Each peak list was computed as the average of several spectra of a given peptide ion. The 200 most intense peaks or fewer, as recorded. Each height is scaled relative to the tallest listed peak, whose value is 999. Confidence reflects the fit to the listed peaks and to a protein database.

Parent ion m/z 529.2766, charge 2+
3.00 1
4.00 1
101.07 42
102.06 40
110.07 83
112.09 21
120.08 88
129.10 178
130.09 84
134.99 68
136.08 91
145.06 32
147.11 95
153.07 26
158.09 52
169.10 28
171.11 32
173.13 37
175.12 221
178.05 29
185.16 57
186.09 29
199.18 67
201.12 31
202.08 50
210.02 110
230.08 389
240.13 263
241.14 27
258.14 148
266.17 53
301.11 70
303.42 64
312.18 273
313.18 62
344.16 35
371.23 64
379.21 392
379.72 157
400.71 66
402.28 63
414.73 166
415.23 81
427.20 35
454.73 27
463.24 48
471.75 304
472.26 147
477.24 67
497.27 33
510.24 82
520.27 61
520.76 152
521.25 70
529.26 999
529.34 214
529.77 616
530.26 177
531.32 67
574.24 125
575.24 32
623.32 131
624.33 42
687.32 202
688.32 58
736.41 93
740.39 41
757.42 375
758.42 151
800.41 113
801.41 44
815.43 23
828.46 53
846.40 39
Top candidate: GSLLIM[+15.9949]DHR (99%)
Elemental formula: C44H76N14O14S | Calculated monoisotopic mass: 1056.5386 Da | Backbone bonds with an ion: 7 of 8 | Protein match: Anaerobic glycerol-3-phosphate dehydrogenase subunit A (glpA, P0A9C0) | Residues: 231-239 | Protein's organism: Escherichia coli | Order taken from the database: G1-S2
Marked peaks: imm H at 110.07, imm R-NH3 at 112.09, b2 at 145.06, y1-NH3 at 158.09, y1 at 175.12, b3-H2O at 240.13, b3-H2O isotope at 241.14, b3 at 258.14, y2 at 312.18, y2 isotope at 313.18, y5^2+ at 344.16, b4 at 371.23, y6^2+ at 400.71, y3 at 427.20, prec-CH4SO^2+ at 497.27, y4-CH4SO at 510.24, prec-H2O^2+ at 520.27, prec-NH3^2+ at 520.76, prec-NH3^2+ isotope at 521.25, y4 at 574.24, y4 isotope at 575.24, y5-CH4SO at 623.32, y5-CH4SO isotope at 624.33, y5 at 687.32, y5 isotope at 688.32, y6-CH4SO at 736.41, y6 at 800.41, y6 isotope at 801.41

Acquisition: This one is from Escherichia coli. Fragmentation by HCD.